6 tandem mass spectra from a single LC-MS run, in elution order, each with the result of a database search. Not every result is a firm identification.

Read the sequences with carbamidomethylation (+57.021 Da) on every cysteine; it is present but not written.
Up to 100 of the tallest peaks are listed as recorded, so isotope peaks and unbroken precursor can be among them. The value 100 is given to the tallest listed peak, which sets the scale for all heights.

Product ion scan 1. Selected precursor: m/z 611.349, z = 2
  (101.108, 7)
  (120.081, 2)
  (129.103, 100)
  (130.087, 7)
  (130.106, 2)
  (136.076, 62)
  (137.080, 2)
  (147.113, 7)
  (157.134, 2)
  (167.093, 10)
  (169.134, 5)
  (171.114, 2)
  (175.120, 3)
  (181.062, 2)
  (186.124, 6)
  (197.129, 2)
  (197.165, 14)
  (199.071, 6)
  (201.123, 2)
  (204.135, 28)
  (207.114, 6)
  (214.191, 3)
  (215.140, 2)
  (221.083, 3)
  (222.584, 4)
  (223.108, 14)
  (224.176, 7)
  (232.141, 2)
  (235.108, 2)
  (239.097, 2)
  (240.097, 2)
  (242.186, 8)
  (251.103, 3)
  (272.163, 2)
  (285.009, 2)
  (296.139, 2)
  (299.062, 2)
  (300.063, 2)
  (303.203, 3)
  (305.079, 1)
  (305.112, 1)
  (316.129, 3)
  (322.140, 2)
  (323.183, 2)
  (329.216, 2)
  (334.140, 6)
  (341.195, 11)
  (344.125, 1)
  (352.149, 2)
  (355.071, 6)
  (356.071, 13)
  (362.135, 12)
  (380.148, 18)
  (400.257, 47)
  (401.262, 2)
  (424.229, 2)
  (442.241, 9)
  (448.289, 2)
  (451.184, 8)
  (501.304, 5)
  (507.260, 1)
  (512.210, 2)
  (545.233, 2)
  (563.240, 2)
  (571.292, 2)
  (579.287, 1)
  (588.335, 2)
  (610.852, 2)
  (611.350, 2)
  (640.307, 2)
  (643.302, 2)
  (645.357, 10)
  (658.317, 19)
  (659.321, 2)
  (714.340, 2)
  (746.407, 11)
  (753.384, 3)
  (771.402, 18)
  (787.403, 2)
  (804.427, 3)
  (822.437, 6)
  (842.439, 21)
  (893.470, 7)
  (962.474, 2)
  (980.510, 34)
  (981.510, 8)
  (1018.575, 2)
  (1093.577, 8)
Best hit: KISFTGSTPVGK (0.99)
Intensity explained: 49%
Source protein: Succinate-semialdehyde dehydrogenase (SMACR_00212, A0A8S9A7Z7)
Marked peaks:
mz,ion
129.103,y1-H2O
400.257,y4
980.510,y10
204.135,y2
746.407,y8
645.357,y7
242.186,b2
1093.577,y11
981.510,y10 iso1
224.176,b2-H2O
147.113,y1
130.087,y1-NH3
893.470,y9
101.108,a1
822.437,b8
186.124,y2-H2O
501.304,y5
214.191,a2
804.427,b8-H2O
303.203,y3
323.183,y7^2
401.262,y4 iso1
611.350,prec^2
120.081,imm F
130.106,y1-H2O iso1
329.216,b3
588.335,y6

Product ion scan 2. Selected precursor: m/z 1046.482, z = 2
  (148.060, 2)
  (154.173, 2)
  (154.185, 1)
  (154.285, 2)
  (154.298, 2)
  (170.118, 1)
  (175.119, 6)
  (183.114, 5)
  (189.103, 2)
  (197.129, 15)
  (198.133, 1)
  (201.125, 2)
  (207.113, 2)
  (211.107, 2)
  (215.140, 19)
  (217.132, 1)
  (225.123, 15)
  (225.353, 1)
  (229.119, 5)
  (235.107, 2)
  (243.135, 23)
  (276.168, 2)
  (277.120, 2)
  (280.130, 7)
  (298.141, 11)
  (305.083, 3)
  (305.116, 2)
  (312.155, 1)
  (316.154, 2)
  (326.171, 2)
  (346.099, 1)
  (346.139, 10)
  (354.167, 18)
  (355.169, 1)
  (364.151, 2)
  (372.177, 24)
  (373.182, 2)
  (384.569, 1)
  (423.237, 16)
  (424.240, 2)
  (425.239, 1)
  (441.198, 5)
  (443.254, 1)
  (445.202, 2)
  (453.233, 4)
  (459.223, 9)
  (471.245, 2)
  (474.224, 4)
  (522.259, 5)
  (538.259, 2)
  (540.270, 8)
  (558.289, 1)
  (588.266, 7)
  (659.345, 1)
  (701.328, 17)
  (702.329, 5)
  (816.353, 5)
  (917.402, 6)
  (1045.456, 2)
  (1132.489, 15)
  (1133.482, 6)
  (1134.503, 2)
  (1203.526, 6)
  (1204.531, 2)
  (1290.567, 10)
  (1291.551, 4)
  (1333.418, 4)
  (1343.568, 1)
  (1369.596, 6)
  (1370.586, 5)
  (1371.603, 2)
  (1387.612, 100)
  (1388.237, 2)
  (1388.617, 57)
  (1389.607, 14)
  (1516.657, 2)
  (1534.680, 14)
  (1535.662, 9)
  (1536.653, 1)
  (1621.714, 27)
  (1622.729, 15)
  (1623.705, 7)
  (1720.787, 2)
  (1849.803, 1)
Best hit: EIEVSFPSASQTDYDFTR (0.99)
Intensity explained: 76%
Source protein: 2-isopropylmalate synthase (SMACR_05453, A0A8S8ZLV2)
Marked peaks:
mz,ion
1387.612,y12
1388.617,y12 iso1
1621.714,y14
372.177,b3
243.135,b2
215.140,a2
354.167,b3-H2O
701.328,y5
423.237,y3
225.123,b2-H2O
1622.729,y14 iso1
1132.489,y9
1534.680,y13
298.141,int(EVS-H2O)
346.139,int(DFT-H2O)
1290.567,y11
540.270,b5-H2O
1369.596,y12-H2O
1203.526,y10
175.119,y1
917.402,y7
229.119,int(EV)
702.329,y5 iso1
816.353,y6
453.233,b4-H2O
1720.787,y15
471.245,b4
207.113,int(SF-CO)
276.168,y2
1204.531,y10 iso1
235.107,int(SF)
211.107,int(EV-H2O)
538.259,y4
316.154,int(EVS)
424.240,y3 iso1
364.151,int(DFT)
1516.657,y13-H2O
373.182,b3 iso1
201.125,int(EV-CO)
355.169,b3-H2O iso1
443.254,a4

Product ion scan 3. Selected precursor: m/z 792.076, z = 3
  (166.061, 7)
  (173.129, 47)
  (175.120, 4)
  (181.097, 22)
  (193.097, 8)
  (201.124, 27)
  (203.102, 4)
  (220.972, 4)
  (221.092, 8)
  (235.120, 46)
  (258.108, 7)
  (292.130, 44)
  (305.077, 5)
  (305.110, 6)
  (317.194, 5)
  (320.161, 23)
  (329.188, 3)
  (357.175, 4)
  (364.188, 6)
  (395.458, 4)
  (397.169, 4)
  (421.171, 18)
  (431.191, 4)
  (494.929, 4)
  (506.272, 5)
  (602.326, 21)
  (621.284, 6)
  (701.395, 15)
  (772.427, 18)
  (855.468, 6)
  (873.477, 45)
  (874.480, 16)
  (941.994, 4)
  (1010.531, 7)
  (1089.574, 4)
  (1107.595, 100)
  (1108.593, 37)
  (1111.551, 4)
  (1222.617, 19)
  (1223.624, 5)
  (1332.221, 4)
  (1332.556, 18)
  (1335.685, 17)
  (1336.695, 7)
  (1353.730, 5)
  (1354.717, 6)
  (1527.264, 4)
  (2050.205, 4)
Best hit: SLYQEVGYVLDPHTAVGVEAAR (0.99)
Intensity explained: 84%
Source protein: Threonine synthase (SMACR_08873, A0A8S8ZFR0)
Marked peaks:
mz,ion
1107.595,y11
173.129,a2
235.120,int(PH)
873.477,y9
292.130,int(YQ)
1108.593,y11 iso1
201.124,b2
320.161,int(VGY)
602.326,y6
1222.617,y12
772.427,y8
421.171,int(YQE)
1335.685,y13
874.480,y9 iso1
701.395,y7
193.097,int(GY-CO)
221.092,int(GY)
1336.695,y13 iso1
258.108,int(QE)
1010.531,y10
621.284,b5
364.188,b3
855.468,y9-H2O
317.194,y3
506.272,int(PHTAV)
1223.624,y12 iso1
1089.574,y11-H2O
175.120,y1
357.175,int(QEV)
941.994,y18^2

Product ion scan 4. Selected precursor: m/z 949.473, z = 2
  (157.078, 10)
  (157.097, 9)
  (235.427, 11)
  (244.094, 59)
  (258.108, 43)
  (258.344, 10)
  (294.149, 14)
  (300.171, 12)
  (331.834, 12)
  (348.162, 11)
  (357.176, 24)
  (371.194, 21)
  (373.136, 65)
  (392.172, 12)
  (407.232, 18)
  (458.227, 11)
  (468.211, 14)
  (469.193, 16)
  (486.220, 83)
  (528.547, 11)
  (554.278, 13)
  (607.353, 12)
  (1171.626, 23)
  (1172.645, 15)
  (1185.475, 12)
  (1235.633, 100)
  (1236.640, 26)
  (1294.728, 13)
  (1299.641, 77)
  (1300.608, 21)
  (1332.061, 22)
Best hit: IDQELPFM(ox)ATESILM(ox)K (0.90)
Intensity explained: 60%
Source protein: Adenylosuccinate lyase (SMACR_05360, A0A8S8ZNG2)
Marked peaks:
mz,ion
1235.633,y11-CH4SO
486.220,b4
1299.641,y11
373.136,int(DQE)
1236.640,y11-CH4SO iso1
357.176,b3
371.194,int(QEL)
407.232,y3
469.193,b4-NH3
294.149,y2
468.211,b4-H2O
607.353,y5
458.227,a4

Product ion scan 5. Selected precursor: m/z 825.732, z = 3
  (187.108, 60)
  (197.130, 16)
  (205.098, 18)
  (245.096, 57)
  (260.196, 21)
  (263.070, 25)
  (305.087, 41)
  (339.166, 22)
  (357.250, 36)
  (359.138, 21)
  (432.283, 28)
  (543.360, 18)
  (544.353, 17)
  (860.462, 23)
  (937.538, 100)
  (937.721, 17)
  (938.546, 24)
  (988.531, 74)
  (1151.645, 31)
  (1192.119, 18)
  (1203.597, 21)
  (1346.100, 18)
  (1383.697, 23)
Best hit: SVFGYDM(ox)VLPM(ox)NTGAEAVETAIK (0.60)
Marked peaks:
mz,ion
988.531,y10
187.108,b2
432.283,y4
860.462,y8
359.138,int(PM(ox)N)
260.196,y2

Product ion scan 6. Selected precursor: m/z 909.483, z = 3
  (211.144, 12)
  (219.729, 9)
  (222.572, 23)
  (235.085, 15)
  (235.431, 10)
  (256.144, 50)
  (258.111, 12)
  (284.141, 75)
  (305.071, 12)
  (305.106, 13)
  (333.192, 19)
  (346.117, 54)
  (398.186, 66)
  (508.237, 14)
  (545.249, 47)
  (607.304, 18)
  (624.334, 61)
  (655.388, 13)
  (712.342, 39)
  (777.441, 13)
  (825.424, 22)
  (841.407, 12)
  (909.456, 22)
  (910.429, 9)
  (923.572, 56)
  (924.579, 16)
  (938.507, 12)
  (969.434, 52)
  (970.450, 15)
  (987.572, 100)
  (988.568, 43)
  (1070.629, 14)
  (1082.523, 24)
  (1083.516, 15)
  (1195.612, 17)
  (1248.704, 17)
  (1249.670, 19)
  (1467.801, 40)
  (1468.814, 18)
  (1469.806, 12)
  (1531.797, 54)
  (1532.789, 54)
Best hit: QEPLGVCGQIIPWNFPLLM(ox)LAWK (0.90)
Intensity explained: 56%
Source protein: Aldehyde dehydrogenase (SMACR_08869, A0A8S8ZEQ2)
Marked peaks:
mz,ion
987.572,y8
624.334,b6
923.572,y8-CH4SO
1531.797,y12
1532.789,y12 iso1
346.117,int(CGQ)
969.434,b9
545.249,int(PWNF)
988.568,y8 iso1
1082.523,b10
333.192,y2
607.304,b6-NH3
1248.704,y10
1195.612,b11
924.579,y8-CH4SO iso1
508.237,b5-NH3
655.388,int(PLLM(ox)LA)
777.441,y6
258.111,b2

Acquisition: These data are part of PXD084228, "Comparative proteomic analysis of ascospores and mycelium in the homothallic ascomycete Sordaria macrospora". Sample from Sordaria macrospora. Sample conditions: genotype: wild type; medium: SWG medium. Peptides were generated by digestion with trypsin. Tandem mass spectra were obtained on Q Exactive HF by means of HCD fragmentation.